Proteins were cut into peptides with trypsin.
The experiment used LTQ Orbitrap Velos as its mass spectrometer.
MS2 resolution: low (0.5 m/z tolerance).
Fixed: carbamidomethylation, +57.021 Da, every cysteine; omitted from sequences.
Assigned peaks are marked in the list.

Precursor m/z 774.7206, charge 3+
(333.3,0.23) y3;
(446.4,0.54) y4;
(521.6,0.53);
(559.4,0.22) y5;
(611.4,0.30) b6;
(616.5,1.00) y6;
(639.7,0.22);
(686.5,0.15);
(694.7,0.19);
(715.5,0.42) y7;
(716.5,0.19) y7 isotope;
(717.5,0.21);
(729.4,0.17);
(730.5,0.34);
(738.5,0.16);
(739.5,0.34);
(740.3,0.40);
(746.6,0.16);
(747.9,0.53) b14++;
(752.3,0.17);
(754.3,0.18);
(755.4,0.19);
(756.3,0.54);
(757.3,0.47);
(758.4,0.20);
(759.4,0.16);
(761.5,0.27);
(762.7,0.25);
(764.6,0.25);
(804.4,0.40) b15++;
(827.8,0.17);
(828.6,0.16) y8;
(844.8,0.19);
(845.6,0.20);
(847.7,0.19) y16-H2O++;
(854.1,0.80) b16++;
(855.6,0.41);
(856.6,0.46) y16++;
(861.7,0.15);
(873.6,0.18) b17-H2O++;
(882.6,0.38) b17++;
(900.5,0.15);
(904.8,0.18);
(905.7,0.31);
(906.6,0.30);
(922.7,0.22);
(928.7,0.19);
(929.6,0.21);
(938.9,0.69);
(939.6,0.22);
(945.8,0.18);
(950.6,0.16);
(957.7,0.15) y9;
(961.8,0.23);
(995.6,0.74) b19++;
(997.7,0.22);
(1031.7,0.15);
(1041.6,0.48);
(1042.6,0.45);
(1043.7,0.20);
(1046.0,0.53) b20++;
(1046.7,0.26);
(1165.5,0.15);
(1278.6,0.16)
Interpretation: N[Deamidated]GFAGYPVVTEDNELVGIITGR
How sure: 90%
Also possible: none in contention
Mods: deamidation on N1 | Mass error: -6.0 ppm | Explained intensity: 39%